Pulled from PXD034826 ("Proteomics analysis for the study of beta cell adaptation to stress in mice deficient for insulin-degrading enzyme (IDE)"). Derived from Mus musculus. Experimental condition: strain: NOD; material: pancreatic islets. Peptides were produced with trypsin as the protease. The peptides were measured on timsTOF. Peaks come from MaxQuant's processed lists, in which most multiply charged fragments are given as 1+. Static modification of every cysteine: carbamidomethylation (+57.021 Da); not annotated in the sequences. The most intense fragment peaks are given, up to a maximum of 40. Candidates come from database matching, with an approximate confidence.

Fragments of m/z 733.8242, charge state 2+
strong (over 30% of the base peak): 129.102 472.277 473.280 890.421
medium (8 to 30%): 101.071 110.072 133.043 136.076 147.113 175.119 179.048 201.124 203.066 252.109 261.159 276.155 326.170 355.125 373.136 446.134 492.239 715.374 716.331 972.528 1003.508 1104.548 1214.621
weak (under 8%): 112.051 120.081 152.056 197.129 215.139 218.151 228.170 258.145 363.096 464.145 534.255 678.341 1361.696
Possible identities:
1) SDCTLPDSVSSGNK: 99%
Elemental formula: C57H95N17O26S
Explained intensity: 46%
Protein match: Ribosome quality control complex subunit TCF25 (Tcf25, Q8R3L2)
Location: 81-94
Measured neutral mass: 1465.634 Da
Order taken from the database: S1-D2, P6-D7, S8-V9, S10-G12
Explained peaks: 147.113 = y1, 261.159 = y2, 492.239 = y5, 678.341 = y7, 890.421 = y9, 1003.508 = y10, 1104.548 = y11, 203.066 = b2, 363.096 = b3, 464.145 = b4, 129.102 = y1-H2O, 446.134 = b4-H2O, 326.170 = internal LPD, 133.043 = Imm-C(cam)